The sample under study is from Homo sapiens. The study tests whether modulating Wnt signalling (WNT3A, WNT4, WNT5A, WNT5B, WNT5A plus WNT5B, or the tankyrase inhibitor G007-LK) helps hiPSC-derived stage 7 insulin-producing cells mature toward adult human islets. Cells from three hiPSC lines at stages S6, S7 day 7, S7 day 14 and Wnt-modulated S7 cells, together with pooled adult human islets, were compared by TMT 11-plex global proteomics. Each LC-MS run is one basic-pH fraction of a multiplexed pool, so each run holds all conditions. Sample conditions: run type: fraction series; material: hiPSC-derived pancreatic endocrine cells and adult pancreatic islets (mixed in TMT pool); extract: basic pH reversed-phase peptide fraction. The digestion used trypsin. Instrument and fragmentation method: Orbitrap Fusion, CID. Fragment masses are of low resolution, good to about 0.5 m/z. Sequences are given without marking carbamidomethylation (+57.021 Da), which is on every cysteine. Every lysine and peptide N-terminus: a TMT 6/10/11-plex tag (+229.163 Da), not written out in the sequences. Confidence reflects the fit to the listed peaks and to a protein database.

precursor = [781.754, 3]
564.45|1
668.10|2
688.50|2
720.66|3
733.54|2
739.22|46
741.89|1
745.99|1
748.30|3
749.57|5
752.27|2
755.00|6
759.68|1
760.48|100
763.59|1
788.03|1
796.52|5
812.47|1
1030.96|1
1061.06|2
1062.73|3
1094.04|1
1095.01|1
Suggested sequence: M(ox)IM(ox)DQEKQEGVSTK, probability 0.90
Modified residues: oxidation on M1 and oxidation on M3
Calculated monoisotopic mass: 2342.2430 Da
Observed mass: 2342.240 Da
Stretches of unproven order: M1-D4, Q5-E6, K7-Q8, G10-K14
Interpreted peaks:
720.66	y5
668.10	y8(2+)
796.52	y10(2+)
748.30	b8(2+)
739.22	b8-H2O(2+)